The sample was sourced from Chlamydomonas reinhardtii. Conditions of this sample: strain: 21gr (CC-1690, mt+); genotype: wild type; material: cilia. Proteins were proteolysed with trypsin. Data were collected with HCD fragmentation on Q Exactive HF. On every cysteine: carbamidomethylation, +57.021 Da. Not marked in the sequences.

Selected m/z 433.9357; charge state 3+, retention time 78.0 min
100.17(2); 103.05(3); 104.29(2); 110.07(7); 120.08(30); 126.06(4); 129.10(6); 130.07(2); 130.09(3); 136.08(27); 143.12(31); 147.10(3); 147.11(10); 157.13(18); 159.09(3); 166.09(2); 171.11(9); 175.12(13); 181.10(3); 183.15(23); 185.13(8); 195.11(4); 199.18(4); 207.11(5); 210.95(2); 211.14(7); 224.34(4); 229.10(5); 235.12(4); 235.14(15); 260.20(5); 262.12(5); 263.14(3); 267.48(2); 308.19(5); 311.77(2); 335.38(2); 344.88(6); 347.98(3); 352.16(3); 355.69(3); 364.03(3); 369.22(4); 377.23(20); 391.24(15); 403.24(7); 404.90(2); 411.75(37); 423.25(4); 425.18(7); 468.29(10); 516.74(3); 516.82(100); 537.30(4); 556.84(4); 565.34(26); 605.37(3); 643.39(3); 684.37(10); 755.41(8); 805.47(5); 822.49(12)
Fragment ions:
- a2, 143.12
- b2, 171.11
- y1, 175.12
- int(PL-CO), 183.15
- int(PP), 195.11
- int(PL), 211.14
- int(PPL), 308.19
- y9+++, 344.88
- y3, 369.22
- y10+++, 377.23
- y7-NH3++, 403.24
- y7++, 411.75
- y8++, 468.29
- y9++, 516.82
- y10-NH3++, 556.84
- y10++, 565.34
- int(PPLPTV), 605.37
- y7-NH3, 805.47
- y7, 822.49
First choice: AVPPLPTVRPPR - secure, 99%
Elemental formula: C60H102N18O14
Calculated monoisotopic mass: 1298.7823 Da
Explained intensity: 55%
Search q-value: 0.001
Taxon: Chlamydomonas reinhardtii
Observed mass: 1298.785 Da
Peptide ends: one end was not made by the enzyme